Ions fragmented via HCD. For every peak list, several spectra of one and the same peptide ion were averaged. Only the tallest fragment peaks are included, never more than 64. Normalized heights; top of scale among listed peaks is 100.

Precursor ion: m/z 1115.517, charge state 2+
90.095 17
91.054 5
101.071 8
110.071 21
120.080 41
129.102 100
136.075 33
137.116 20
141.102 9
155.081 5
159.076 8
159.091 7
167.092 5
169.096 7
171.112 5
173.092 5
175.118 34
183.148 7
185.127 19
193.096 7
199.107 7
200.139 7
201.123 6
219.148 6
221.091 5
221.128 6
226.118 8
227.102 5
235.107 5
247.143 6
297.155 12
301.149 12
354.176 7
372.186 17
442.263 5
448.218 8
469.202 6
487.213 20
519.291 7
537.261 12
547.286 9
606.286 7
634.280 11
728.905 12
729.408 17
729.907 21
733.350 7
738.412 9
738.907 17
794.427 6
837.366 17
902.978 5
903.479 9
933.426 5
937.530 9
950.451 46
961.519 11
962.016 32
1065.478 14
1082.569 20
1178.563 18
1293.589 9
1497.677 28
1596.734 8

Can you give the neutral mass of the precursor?
Subtract 1.00728 from the m/z and multiply the result by 2: 2229.019 Da.

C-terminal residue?
Arginine [R].

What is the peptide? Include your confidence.
DAKGDFVGFDIDLGNEMCKR (confidence 0.99)

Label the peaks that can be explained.
175.118 [y_1]; 537.261 [y_4]; 837.366 [y_7]; 950.451 [y_8]; 1065.478 [y_9]; 1178.563 [y_10]; 1293.589 [y_11]; 1497.677 [y_13]; 1596.734 [y_14]; 372.186 [b_4]; 487.213 [b_5]; 634.280 [b_6]; 733.350 [b_7]; 933.426 [y_8-NH3]; 297.155 [b_3-H2O]; 354.176 [b_4-H2O]; 469.202 [b_5-H2O]; 159.076 [a_2]; 606.286 [a_6]; 301.149 [KGD internal]; 448.218 [KGDF internal]; 120.080 [imm(F)]